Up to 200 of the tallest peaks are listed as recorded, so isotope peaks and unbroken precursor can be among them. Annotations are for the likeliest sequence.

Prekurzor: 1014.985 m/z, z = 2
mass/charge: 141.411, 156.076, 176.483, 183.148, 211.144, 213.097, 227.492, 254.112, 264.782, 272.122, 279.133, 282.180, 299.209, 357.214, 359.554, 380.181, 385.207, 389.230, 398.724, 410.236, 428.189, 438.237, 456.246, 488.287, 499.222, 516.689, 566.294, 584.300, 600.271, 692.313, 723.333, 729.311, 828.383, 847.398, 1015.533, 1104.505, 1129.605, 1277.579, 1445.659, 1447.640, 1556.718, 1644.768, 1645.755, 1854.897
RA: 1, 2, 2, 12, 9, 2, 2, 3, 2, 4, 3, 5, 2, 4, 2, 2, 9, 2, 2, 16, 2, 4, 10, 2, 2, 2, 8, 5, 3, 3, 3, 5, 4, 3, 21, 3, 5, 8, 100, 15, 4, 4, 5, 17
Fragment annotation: 156.08 y1 +H | 213.10 y2 +G | 428.19 y4 +SQ | 499.22 y5 +A | 600.27 y6 +T | 729.31 y7 +E | 828.38 y8 +V | 1277.58 y12 | 1445.66 y14 +PA | 723.33 y14^2 | 1644.77 y16 +AQ | 1854.90 y18 +PI | 272.12 b3 +SSP | 385.21 b4 +I | 456.25 b5 +A | 584.30 b6 +Q | 1556.72 y15-NH3 | 254.11 b3-H2O | 438.24 b5-H2O | 566.29 b6-H2O | 357.21 a4 | 183.15 internal PI-CO | 211.14 internal PI | 282.18 internal PIA | 410.24 internal PIAQ
Likeliest peptide: SSPIAQPASSFQVETASQGH
Certainty: 99%
Modified residues: none; Explained intensity: 76%; Bond coverage: 13 of 19; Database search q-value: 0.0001; Protein match: 5'-3' exoribonuclease 1 (XRN1, Q8IZH2); Location: 1656-1675; Organism: Homo sapiens; Observed mass: 2027.955 Da; Cleavage: one end was not made by the enzyme; Stretches of unproven order: P7-A8, S9-Q12, S17-Q18

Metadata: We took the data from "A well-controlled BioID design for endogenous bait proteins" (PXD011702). This sample is of Homo sapiens origin. The study develops a BioID proximity-labelling design for endogenous p53 in which a T2A-BirA* module is knocked into the TP53 locus and a base editor converts T2A cleavage into a p53-BirA* fusion, giving isogenic control and bait populations. Endogenous-design samples are compared with forced overexpression of p53-BirA* and parental controls by label-free quantification after doxorubicin treatment, in biological triplicate. HCT116 cells, doxorubicin 1 µM and biotin 50 µM for 24 h, RIPA lysis, streptavidin bead enrichment of biotinylated proteins, on-bead trypsin digestion, label-free LC-MS/MS on Q Exactive (HCD). Sample details: strain: HCT116; material: cells; treatment: doxorubicin and biotin; dose: doxorubicin 1 µM; biotin 50 µM; time: 24 h; medium: McCoy's 5A with dialyzed FBS; extract: streptavidin enrichment of biotinylated proteins. The protein sample was treated with trypsin for digestion. Tandem mass spectra were obtained on Q Exactive. The peak lists were processed by MaxQuant, which moves fragments of known charge to their 1+ m/z.